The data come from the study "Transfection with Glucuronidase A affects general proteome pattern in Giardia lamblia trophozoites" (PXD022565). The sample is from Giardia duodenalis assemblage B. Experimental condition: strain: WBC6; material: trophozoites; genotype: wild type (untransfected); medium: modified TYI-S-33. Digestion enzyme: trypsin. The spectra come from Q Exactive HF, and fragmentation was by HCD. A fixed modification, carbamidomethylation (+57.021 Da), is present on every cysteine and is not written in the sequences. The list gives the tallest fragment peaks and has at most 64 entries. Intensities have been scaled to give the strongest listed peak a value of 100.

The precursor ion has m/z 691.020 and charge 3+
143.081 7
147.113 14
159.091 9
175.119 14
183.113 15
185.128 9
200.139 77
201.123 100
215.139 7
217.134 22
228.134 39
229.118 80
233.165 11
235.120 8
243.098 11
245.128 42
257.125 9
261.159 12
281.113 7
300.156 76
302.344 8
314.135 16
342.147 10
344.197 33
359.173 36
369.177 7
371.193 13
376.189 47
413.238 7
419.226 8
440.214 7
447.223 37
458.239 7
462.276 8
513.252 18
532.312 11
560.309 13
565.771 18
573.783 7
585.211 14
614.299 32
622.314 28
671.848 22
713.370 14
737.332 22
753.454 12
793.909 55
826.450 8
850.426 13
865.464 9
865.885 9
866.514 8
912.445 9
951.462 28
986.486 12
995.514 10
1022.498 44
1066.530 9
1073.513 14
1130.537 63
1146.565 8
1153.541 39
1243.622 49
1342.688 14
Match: DLAANPFVIGSCLVTHGSGR (high)
Modified residues: only the fixed ones; Chemical formula: C89H143N27O28S; Monoisotopic mass: 2070.0317 Da; Backbone bonds with an ion: 15 of 19; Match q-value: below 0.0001; Observed mass: 2070.038 Da
Fragment matches:
- 143.081: internal AA
- 175.119: y1
- 185.128: internal LA
- 201.123: a2
- 217.134: internal PF-CO
- 229.118: b2
- 245.128: internal PF
- 257.125: internal AAN
- 300.156: b3
- 344.197: internal PFV
- 359.173: internal NPF
- 371.193: b4
- 376.189: y4
- 458.239: internal NPFV
- 513.252: y5
- 565.771: y11(2+)
- 614.299: y6
- 622.314: y12(2+)
- 671.848: y13(2+)
- 713.370: y7
- 793.909: y15(2+)
- 826.450: y8
- 986.486: y9
- 1073.513: y10
- 1130.537: y11
- 1243.622: y12
- 1342.688: y13